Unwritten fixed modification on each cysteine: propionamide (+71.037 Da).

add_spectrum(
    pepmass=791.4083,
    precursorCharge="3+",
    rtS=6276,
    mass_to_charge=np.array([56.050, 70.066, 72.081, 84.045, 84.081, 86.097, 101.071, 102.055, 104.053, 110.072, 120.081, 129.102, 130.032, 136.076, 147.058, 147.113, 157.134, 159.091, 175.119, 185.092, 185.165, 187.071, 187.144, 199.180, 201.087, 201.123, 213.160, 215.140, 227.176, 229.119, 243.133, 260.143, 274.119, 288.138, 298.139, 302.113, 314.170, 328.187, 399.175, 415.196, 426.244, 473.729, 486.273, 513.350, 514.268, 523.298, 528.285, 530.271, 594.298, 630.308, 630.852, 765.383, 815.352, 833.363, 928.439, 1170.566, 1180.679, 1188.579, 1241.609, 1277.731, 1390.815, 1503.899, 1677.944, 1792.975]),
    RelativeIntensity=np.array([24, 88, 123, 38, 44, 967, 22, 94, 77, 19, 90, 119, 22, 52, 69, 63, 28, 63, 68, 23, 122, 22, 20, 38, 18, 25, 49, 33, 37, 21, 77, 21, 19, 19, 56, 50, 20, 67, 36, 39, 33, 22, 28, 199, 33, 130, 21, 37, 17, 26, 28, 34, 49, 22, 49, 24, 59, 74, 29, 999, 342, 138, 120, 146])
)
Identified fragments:
70.066,imm P
72.081,imm V
84.045,imm E-H2O
86.097,imm L/I
101.071,imm Q
102.055,imm E
110.072,imm H
159.091,imm W
175.119,y1
185.165,a2
213.160,b2
328.187,b3
426.244,y4
486.273,a4
514.268,b4
523.298,y5
528.285,DWII internal
Top hit: LVDWIILQCAEDIEHPPPGR
Conf.: fairly confident
Modified residues: only the fixed ones
Monoisotopic mass: 2371.1995 Da
Mass error: +1.5 ppm
Matched intensity: 35%
Backbone bonds with an ion: 6 of 19
Organism: Homo sapiens
Measured neutral mass: 2371.203 Da
Likely also present: KDGNASGTTLLEALDCILPPTRPTDKPLR/4 at m/z 791.67, with b4 415.196, y4 513.350, y10 1180.679, y11 1277.731, y12 1390.815, y13 1503.899, y14 1677.944, y15 1792.975

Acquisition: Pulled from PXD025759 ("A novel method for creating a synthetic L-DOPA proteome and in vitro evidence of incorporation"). Source organism: Homo sapiens. Sample details: strain: SH-SY5Y; material: cell lysate tryptic digest (pooled, untreated cells); treatment: none (unconverted control digest); dose: none. The digesting enzyme was trypsin. Acquisition was done on Q Exactive.